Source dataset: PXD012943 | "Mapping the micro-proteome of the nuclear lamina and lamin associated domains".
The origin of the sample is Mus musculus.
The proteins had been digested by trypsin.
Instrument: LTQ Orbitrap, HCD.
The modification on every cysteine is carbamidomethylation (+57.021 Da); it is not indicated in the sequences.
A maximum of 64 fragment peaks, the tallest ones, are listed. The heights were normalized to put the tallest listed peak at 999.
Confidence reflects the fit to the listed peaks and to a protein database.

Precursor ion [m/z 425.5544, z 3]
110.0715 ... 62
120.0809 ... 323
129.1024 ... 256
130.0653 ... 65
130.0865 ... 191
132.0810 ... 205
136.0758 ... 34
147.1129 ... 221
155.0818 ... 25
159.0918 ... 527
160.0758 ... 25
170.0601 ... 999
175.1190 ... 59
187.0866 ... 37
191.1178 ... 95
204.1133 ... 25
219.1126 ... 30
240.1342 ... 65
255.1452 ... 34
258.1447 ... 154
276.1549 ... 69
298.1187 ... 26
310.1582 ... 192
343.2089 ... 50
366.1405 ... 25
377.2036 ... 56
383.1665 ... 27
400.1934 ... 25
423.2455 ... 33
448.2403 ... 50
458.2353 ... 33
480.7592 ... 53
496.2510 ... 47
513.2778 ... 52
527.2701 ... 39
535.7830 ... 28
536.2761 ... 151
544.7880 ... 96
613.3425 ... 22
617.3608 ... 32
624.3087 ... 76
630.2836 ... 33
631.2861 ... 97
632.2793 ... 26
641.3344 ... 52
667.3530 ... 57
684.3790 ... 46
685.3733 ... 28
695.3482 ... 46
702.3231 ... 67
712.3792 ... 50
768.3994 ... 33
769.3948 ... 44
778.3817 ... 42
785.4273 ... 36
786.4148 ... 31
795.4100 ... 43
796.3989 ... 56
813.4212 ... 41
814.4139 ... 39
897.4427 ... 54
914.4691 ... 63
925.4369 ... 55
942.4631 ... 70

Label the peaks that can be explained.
{"147.1129": "y1", "276.1549": "y2", "377.2036": "y3", "448.2403": "y4", "423.2455": "y7^2", "480.7592": "y8^2", "544.7880": "y9^2", "129.1024": "y1-H2O", "130.0865": "y1-NH3", "258.1447": "y2-H2O", "535.7830": "y9-H2O^2", "536.2761": "y9-NH3^2", "298.1187": "b2-NH3", "400.1934": "QDR internal", "513.2778": "QDRL internal", "159.0918": "W immonium"}

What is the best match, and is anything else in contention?
WQDRLQATEK
Est. probability: 99%

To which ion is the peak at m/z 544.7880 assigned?
m/z 544.7880 is due to y9^2, that is, the last 9 residues (QDRLQATEK), charge 2+.